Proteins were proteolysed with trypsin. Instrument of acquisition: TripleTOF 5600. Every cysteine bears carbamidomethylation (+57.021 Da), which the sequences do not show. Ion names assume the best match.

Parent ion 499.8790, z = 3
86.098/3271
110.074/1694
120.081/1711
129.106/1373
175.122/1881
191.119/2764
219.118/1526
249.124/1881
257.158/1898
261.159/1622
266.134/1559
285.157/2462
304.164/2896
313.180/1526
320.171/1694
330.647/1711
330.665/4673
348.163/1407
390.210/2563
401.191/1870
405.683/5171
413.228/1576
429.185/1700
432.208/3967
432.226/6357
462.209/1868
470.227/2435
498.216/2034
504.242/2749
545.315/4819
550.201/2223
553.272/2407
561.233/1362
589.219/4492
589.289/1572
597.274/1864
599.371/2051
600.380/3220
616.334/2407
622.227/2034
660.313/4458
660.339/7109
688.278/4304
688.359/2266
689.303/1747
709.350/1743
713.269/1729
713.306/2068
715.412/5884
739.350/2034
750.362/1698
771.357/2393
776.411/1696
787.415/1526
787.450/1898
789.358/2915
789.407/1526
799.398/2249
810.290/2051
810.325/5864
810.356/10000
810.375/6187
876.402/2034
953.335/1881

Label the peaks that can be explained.
y5 = 660.339; y3 = 432.226; y4 = 545.315; y5^2 = 330.665; imm(L/I) = 86.098; y6 = 789.358; y2 = 304.164; a2 = 191.119; y6-H2O = 771.357; b5 = 622.227; y7 = 876.402; y1 = 175.122; b8 = 953.335; b4 = 462.209; imm(F) = 120.081; b2 = 219.118; b3 = 348.163

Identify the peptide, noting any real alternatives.
AFENCSEDLQER
Posterior probability: 0.99

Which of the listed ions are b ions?
b2, b3, b4, b5 and b8.